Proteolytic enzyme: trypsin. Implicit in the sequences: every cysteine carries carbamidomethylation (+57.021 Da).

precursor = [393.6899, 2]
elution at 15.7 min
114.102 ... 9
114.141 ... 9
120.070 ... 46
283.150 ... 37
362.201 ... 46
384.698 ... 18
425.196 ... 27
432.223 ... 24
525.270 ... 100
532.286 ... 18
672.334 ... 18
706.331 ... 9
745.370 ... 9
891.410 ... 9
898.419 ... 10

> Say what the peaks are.
m/z 362.20: y3+
m/z 384.70: parent-H2O++
m/z 425.20: b4+
m/z 525.27: y4+
m/z 672.33: y5+

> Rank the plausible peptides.
GGFYSQK
Confidence in the match: 99%

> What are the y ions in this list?
y3, y4 and y5.

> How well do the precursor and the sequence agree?
Expected m/z 393.6927; deviation -7.1 ppm.

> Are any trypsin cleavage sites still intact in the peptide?
Missed sites: 0.